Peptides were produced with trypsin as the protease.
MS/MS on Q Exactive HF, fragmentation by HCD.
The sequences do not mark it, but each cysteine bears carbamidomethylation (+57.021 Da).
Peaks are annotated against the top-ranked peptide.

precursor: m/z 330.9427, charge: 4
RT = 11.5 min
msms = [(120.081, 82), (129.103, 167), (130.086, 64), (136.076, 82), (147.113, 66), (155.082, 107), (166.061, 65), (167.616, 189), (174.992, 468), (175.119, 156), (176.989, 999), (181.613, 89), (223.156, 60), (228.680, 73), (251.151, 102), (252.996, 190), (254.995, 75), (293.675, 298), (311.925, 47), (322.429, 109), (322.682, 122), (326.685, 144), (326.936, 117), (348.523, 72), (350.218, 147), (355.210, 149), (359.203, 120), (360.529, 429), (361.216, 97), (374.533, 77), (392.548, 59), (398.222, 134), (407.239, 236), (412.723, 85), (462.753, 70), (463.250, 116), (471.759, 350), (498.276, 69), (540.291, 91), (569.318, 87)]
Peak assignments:
y1 +R 175.119
y3 +PS 359.203
y5^2+ +AR 293.675
y6^2+ +I 350.218
y7^2+ +N 407.239
y8^2+ +E 471.759
y9^2+ +H 540.291
y9^3+ 360.529
y10^3+ +L 398.222
y4-NH3 498.276
y5-NH3 569.318
y8-H2O^2+ 462.753
y8-NH3^2+ 463.250
b3-NH3^2+ 181.613
parent-NH3^4+ 326.685
int(LH-CO) 223.156
int(LH) 251.151
parent-NH3^4+ iso1 326.936
Proposed sequence: KLHENIARPSR
Reliability: 0.99
Explained intensity: 45%
Bond coverage: 8 of 10
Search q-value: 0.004
Residues whose order the peaks leave open: A7-R8, P9-S10